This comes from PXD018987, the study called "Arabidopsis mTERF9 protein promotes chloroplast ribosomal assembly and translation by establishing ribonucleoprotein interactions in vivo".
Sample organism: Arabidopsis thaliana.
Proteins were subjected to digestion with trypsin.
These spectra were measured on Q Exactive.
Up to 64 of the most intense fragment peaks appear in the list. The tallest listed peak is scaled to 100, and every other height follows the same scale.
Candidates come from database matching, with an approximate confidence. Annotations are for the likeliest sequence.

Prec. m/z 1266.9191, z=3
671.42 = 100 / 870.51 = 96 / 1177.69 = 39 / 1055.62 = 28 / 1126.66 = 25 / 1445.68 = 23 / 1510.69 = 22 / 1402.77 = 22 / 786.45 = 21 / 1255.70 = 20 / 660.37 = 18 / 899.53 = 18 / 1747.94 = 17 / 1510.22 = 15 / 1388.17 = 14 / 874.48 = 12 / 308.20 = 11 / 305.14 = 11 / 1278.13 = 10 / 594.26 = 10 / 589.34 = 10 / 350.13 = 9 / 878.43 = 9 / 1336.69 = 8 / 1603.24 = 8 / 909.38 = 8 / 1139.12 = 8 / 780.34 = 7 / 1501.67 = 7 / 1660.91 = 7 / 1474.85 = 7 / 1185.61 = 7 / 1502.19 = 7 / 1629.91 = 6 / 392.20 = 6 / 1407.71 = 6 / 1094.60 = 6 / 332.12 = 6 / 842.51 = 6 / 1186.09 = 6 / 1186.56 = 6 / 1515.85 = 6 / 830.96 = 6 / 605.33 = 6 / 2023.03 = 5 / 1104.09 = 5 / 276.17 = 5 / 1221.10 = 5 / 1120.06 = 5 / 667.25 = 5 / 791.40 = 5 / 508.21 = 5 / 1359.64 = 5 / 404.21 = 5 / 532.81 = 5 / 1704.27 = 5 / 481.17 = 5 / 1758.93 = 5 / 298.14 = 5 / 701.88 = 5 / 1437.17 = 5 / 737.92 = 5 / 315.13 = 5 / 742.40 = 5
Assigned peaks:
* 276.17 = y2
* 671.42 = y6
* 786.45 = y7
* 899.53 = y8
* 1055.62 = y10
* 1126.66 = y11
* 1255.70 = y12
* 1402.77 = y13
* 701.88 = y13++
* 1515.85 = y14
* 1629.91 = y15
* 1758.93 = y16
* 2023.03 = y18
* 1120.06 = y20++
* 1221.10 = y22++
* 1278.13 = y23++
* 1388.17 = y25++
* 1445.68 = y26++
* 1603.24 = y28++
* 1704.27 = y30++
* 392.20 = b3
* 594.26 = b5
* 780.34 = b6
* 909.38 = b7
* 1437.17 = y26-NH3++
* 332.12 = internal FSD-H2O
* 350.13 = internal FSD
* 481.17 = internal MFSD
Peptide call: IMFSDWEN(deam)GYNAMTDTYENLFEAGVIDPAKVTR - 0.98
Formula: C169H248N40O56S2
Monoisotopic mass: 3797.7229 Da
Precursor mass error: +3.3 ppm
Intensity explained: 49%
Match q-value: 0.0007
Residues whose order the peaks leave open: I1-F3, S4-D5, G9-Y10, A12-M13, T14-D15, T16-Y17, G24-V25, P28-V31, T32-R33